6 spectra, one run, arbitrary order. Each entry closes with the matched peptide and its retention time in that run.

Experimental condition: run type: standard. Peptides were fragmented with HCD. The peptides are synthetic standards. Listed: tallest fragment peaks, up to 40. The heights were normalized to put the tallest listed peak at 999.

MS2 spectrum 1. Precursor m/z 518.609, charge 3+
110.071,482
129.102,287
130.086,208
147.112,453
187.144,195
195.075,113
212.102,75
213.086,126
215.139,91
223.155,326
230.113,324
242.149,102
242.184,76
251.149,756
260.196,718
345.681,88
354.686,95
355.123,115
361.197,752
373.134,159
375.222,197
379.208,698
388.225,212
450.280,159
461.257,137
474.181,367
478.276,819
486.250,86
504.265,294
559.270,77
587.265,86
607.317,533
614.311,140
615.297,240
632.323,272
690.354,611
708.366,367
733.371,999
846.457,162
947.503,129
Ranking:
1) HLQVETLTQEDIK 0.99
Peaks accounted for:
110.07  Imm-H
129.10  y1-H2O
130.09  y1-NH3
147.11  y1
187.14  TL-CO internal
212.10  TQ-H2O internal
215.14  TL internal
223.16  a2
230.11  TQ internal
242.15  LQ internal
242.18  y2-H2O
251.15  b2
260.20  y2
345.68  b6-H2O++
354.69  b6++
355.12  QED-H2O internal
361.20  b3-H2O
373.13  QED internal
375.22  y3
379.21  b3
450.28  a4
474.18  TQED internal
478.28  b4
486.25  y4-H2O
504.27  y4
607.32  b5
614.31  y5-H2O
615.30  y5-NH3
632.32  y5
690.35  b6-H2O
708.37  b6
733.37  y6
846.46  y7
947.50  y8
RT (min): 34.8

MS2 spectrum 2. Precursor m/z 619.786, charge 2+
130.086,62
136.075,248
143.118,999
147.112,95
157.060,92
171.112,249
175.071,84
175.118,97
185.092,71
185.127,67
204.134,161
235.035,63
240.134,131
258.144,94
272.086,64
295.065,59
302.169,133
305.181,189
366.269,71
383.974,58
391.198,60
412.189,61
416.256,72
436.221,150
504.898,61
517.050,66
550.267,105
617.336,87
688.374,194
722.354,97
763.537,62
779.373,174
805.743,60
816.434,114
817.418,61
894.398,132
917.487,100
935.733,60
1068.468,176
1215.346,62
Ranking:
1) GISSDGTANMTGK 0.99
Peaks accounted for:
130.09  y1-NH3
143.12  a2
147.11  y1
157.06  SS-H2O internal
171.11  b2
175.07  SS internal
204.13  y2
240.13  b3-H2O
258.14  b3
305.18  y3
436.22  y4
550.27  y5
722.35  y7
779.37  y8
894.40  y9
1068.47  y11
RT (min): 21.6

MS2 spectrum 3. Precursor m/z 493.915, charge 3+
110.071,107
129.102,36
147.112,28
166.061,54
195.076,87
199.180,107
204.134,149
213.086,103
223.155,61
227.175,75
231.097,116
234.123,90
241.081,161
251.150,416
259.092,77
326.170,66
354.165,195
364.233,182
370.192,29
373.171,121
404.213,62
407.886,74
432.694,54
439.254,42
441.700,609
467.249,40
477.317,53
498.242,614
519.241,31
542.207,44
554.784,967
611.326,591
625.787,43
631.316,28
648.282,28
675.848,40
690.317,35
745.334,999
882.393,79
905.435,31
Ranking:
1) EELLLHPEDAEGK 0.99
Peaks accounted for:
110.07  Imm-H
129.10  y1-H2O
147.11  y1
199.18  LL-CO internal
204.13  y2
223.16  LH-CO internal
227.18  LL internal
231.10  a2
241.08  b2-H2O
251.15  LH internal
259.09  b2
354.17  b3-H2O
364.23  LLH internal
370.19  y10+++
373.17  y7++
404.21  y4
407.89  y11+++
432.69  y8-H2O++
441.70  y8++
467.25  b4-H2O
477.32  LLLH internal
498.24  y9++
519.24  y5
542.21  PEDAE internal
554.78  y10++
611.33  y11++
648.28  y6
675.85  y12++
745.33  y7
882.39  y8
RT (min): 33.8

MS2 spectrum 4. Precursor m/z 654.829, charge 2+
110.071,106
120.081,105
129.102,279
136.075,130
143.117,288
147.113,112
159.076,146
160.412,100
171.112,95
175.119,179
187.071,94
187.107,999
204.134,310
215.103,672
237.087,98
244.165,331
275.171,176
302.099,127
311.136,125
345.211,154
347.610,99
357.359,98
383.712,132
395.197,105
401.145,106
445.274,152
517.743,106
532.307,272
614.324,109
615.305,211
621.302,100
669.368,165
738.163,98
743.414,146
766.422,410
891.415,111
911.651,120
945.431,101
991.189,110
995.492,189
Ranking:
1) DVVDNPHSGLAGK 0.99
Peaks accounted for:
110.07  Imm-H
129.10  y1-H2O
143.12  GL-CO internal
147.11  y1
171.11  GL internal
187.11  a2
204.13  y2
215.10  b2
275.17  y3
383.71  y8++
445.27  y5
517.74  b10++
532.31  y6
669.37  y7
766.42  y8
995.49  y10
RT (min): 21.9

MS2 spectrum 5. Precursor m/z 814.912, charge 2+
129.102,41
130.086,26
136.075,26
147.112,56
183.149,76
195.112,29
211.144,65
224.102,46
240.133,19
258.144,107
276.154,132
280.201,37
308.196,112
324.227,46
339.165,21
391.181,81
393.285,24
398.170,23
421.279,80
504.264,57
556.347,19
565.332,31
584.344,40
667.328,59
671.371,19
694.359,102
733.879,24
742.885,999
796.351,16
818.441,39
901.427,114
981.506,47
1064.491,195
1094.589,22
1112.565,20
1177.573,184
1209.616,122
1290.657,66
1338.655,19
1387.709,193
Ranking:
1) GSPPILYSFYLDEK 0.99
Peaks accounted for:
129.10  y1-H2O
130.09  y1-NH3
136.08  Imm-Y
147.11  y1
183.15  PI-CO internal
195.11  PP internal
211.14  PI internal
224.10  b3-H2O
258.14  y2-H2O
276.15  y2
308.20  PPI internal
324.23  PIL internal
339.17  b4
391.18  y3
398.17  YSF internal
421.28  PPIL internal
504.26  y4
565.33  b6
584.34  PPILY internal
667.33  y5
671.37  PPILYS internal
694.36  y11++
733.88  y12-H2O++
742.89  y12++
901.43  y7
1064.49  y8
1177.57  y9
1290.66  y10
1387.71  y11
RT (min): 52.8

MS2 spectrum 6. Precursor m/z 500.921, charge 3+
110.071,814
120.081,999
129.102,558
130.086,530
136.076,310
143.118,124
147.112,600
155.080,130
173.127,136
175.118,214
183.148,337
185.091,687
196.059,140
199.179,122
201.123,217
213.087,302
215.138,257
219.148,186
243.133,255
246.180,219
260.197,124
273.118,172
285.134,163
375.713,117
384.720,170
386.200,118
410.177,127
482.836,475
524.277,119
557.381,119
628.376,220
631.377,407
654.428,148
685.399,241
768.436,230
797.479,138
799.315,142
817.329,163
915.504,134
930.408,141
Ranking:
1) DPIEMFHSGQLVK 0.99
Peaks accounted for:
110.07  Imm-H
120.08  Imm-F
129.10  y1-H2O
130.09  y1-NH3
147.11  y1
185.09  a2
213.09  b2
215.14  IE-CO internal
243.13  IE internal
246.18  y2
273.12  SGQ internal
285.13  FH internal
375.71  y7-H2O++
384.72  y7++
386.20  SGQL internal
410.18  HSGQ internal
631.38  y6
768.44  y7
915.50  y8
RT (min): 42.6